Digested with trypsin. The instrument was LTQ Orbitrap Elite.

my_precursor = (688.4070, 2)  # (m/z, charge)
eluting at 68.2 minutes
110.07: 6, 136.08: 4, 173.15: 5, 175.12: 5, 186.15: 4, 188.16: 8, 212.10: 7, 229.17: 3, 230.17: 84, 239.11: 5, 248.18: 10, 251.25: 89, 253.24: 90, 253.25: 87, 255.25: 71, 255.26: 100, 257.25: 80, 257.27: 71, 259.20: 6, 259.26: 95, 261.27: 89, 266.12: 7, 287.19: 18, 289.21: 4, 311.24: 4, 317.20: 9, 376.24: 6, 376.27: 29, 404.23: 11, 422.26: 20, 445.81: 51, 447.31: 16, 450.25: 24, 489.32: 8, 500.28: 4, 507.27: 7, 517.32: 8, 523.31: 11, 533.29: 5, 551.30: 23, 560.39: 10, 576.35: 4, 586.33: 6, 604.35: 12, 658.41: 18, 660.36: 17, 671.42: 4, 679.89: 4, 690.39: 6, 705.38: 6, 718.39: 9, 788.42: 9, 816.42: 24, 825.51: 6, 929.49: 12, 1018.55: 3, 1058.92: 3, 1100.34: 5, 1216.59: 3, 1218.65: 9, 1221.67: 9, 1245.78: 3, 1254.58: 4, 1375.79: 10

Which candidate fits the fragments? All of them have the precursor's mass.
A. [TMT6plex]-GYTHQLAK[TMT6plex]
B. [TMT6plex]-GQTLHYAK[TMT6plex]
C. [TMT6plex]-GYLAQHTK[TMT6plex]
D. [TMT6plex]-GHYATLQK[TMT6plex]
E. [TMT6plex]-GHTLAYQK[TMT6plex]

Answer: A
Ion types: b and y; matched: 9 for A, 4 for B, 3 for C, 2 for D and 2 for E.

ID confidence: almost certain, 99%
Fragment matches:
| m/z | ion |
|---|---|
| 110.07 | imm H |
| 136.08 | imm Y |
| 230.17 | whole tag |
| 259.20 | a1 |
| 287.19 | b1 |
| 376.27 | y1 |
| 422.26 | a2 |
| 447.31 | y2 |
| 450.25 | b2 |
| 523.31 | a3 |
| 533.29 | b3-H2O |
| 551.30 | b3 |
| 560.39 | y3 |
| 671.42 | y4-NH3 |
| 679.89 | parent-NH3^2+ |
| 788.42 | a5 |
| 816.42 | b5 |
| 825.51 | y5 |
| 929.49 | b6 |
Probable second peptide in the scan: [TMT6plex]-SSISNPNAK[TMT6plex] (2+, m/z 688.40): b2 404.23, b3 517.32, b4 604.35, y4 658.41, b5 718.39